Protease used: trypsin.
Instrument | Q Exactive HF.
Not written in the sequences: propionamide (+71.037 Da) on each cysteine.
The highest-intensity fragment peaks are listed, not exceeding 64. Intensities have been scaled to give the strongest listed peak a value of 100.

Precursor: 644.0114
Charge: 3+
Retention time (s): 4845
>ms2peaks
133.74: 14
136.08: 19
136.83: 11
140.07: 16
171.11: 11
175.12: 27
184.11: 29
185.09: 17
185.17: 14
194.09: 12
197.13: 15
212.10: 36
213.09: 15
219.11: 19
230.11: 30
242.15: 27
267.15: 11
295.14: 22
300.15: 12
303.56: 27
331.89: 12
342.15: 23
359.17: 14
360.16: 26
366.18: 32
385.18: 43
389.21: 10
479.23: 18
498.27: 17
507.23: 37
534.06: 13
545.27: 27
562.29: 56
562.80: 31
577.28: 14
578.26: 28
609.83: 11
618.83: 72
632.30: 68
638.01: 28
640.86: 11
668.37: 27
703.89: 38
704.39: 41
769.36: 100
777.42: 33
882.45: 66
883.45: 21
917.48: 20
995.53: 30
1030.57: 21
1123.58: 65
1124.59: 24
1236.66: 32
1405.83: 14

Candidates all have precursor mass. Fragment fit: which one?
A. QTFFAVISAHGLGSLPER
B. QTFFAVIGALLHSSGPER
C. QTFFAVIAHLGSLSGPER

QTFFAVIGALLHSSGPER, option B. Matched b and y ions per candidate: 9 for A, 16 for B and 10 for C.

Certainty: 99%
Ions assigned: 171.11 is internal-AV, 175.12 is y1, 212.10 is b2-H2O, 213.09 is b2-NH3, 230.11 is b2, 242.15 is internal-IGA, 267.15 is internal-FF-CO, 295.14 is internal-FF, 359.17 is b3-H2O, 360.16 is b3-NH3, 366.18 is internal-FFA, 385.18 is y7^2, 498.27 is y9^2, 507.23 is b4-NH3, 545.27 is y5, 562.29 is y11^2, 577.28 is b5-H2O, 578.26 is b5-NH3, 609.83 is y12-H2O^2, 618.83 is y12^2, 632.30 is y6, 638.01 is parent-H2O^3, 640.86 is b12-H2O^2, 668.37 is y13^2, 703.89 is y14^2, 704.39 is y14^2 M+1, 769.36 is y7, 777.42 is y15^2, 882.45 is y8, 917.48 is b9-H2O, 995.53 is y9, 1030.57 is b10-H2O, 1123.58 is y11, 1236.66 is y12